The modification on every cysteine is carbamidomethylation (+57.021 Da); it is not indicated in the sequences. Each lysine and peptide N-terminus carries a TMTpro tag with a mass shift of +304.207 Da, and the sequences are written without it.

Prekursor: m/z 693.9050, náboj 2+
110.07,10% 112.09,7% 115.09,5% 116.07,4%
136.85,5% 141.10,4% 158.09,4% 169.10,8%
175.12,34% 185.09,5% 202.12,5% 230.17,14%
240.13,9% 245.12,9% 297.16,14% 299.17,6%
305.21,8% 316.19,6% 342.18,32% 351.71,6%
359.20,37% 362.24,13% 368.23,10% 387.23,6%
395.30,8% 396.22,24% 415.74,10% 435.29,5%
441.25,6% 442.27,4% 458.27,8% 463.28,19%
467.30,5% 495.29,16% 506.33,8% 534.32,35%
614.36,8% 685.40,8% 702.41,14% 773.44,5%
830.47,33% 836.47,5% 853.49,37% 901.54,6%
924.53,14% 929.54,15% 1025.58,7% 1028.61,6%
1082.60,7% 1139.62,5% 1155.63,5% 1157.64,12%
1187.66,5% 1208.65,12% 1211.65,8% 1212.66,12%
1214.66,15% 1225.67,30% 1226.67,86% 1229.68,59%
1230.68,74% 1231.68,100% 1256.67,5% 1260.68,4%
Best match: GTAPAAGVVPSR
Match probability: 0.99
Not ruled out: n/a
Calculated monoisotopic mass: 1385.7952 Da; Intensity explained: 45%; Source protein: Microtubule-associated protein 4 (MAP4, P27816); Protein positions: 877-888; Organism: Homo sapiens; Measured neutral mass: 1385.795 Da; Termini: one end was not made by the enzyme
Matched peaks:
ion	m/z
y1	175.12
y3	359.20
y4	458.27
y6	614.36
y7	685.40
y9	853.49
y10	924.53
y11	1025.58
b1	362.24
b2	463.28
b3	534.32
b5	702.41
b6	773.44
b7	830.47
b8	929.54
b9	1028.61
y1-NH3	158.09
y2-NH3	245.12
y3-NH3	342.18
y4-NH3	441.25
y6-NH3++	299.17
y9-NH3	836.47
a2	435.29
a3	506.33
a8	901.54
int. APA	240.13
int. PAAG	297.16
int. PAAGV	396.22
int. PAAGVV	495.29
immonium R-NH3	112.09
intact tag	305.21

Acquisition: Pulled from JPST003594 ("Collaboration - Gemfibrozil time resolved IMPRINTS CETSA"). Sample organism: Homo sapiens. For digestion, trypsin was used. The fragmentation method was HCD, and the measurements were made on Q Exactive.